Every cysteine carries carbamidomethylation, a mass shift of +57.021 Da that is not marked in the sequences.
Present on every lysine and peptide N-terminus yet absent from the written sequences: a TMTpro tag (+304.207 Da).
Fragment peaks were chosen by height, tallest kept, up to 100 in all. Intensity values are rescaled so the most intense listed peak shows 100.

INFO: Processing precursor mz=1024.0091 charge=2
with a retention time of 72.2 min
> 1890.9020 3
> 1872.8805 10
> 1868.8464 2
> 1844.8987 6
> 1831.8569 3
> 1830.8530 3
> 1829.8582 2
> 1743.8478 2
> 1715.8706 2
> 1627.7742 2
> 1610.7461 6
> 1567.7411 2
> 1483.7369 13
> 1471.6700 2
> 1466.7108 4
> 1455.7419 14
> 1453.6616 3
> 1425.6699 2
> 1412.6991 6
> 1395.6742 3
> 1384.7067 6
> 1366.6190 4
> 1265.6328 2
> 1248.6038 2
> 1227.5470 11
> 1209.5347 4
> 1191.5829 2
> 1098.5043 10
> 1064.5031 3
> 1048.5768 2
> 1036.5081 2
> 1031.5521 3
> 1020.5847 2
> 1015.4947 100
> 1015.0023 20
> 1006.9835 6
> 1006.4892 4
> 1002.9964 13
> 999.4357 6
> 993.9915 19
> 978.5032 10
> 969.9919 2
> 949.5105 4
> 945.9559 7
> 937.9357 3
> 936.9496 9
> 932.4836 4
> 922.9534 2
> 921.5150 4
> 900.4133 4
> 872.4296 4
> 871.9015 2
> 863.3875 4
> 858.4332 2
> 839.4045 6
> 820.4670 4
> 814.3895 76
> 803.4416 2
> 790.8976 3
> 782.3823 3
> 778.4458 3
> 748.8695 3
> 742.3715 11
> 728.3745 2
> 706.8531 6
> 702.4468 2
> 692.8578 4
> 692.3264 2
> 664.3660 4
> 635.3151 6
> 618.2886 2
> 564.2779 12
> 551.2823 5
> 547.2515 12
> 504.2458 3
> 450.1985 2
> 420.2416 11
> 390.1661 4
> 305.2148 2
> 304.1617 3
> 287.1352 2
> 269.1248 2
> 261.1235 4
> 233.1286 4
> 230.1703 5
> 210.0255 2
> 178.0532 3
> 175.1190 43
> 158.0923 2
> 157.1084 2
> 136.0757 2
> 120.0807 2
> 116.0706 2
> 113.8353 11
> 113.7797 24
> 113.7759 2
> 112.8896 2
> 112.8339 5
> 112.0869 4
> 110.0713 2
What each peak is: 175.1190 y(1)+ +R, 304.1617 y(2)+ +E, 564.2779 y(4)+ +PY, 635.3151 y(5)+ +A, 782.3823 y(6)+ +F, 839.4045 y(7)+ +G, 999.4357 y(8)+ +C, 1098.5043 y(9)+ +V, 1227.5470 y(10)+ +E, 692.3264 y(11)++ +R, 748.8695 y(12)++ +I, 1627.7742 y(13)+ +M, 814.3895 y(13)++, 420.2416 b(1)+ +D, 551.2823 b(2)+ +M, 664.3660 b(3)+ +I, 820.4670 b(4)+ +R, 949.5105 b(5)+ +E, 1048.5768 b(6)+ +V, 1265.6328 b(8)+ +CG, 1412.6991 b(9)+ +F, 706.8531 b(9)++, 1483.7369 b(10)+ +A, 742.3715 b(10)++, 790.8976 b(11)++ +P, 1743.8478 b(12)+ +Y, 872.4296 b(12)++, 1872.8805 b(13)+ +E, 936.9496 b(13)++, 157.1084 y(1)-H2O+, 158.0923 y(1)-NH3+, 287.1352 y(2)-NH3+, 450.1985 y(3)-NH3+, 547.2515 y(4)-NH3+, 618.2886 y(5)-NH3+, 1209.5347 y(10)-H2O+, 1366.6190 y(11)-NH3+, 1610.7461 y(13)-NH3+, 803.4416 b(4)-NH3+, 932.4836 b(5)-NH3+, 1031.5521 b(6)-NH3+, 1191.5829 b(7)-NH3+, 1248.6038 b(8)-NH3+, 1395.6742 b(9)-NH3+, 1466.7108 b(10)-NH3+, 921.5150 a(5)+, 1020.5847 a(6)+, 1384.7067 a(9)+, 1455.7419 a(10)+, 1844.8987 a(13)+, 1015.0023 precursor-H2O++, 1015.4947 precursor-NH3++, 233.1286 internal PY-CO, 261.1235 internal PY, 390.1661 internal PYE, 112.0869 immonium R-NH3, 120.0807 immonium F, 136.0757 immonium Y, 305.2148 whole tag
Peptide matches:
1. DMIREVCGFAPYER	99%
Modifications: only the fixed ones
Molecular formula: C83[13C]7H140N22[15N]2O26S2
Explained intensity: 74%
Bonds covered: 13 of 13
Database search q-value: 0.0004
From protein: Large ribosomal subunit protein eL36 (Rpl36, P47964)
Location: 42-55
Measured neutral mass: 2046.004 Da
Order not shown by the fragments: none

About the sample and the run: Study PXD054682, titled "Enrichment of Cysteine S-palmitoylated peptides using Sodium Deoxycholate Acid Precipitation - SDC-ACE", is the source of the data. Species in the dataset: Acyrthosiphon pisum and Mus musculus. Sample conditions: material: tissue membrane protein fraction (pooled TMT mix of six tissues); tmt channels: kidney, heart, brain, liver, brown adipose tissue, white adipose tissue (2 replicates each), tissue mixture; extract: SDC-ACE enriched de-palmitoylated peptides; method: TMTpro labelling, high pH RP fractionation, Orbitrap Exploris 480, HCD; fraction: high pH fraction 04. The digest was prepared with trypsin. Dissociation method: HCD.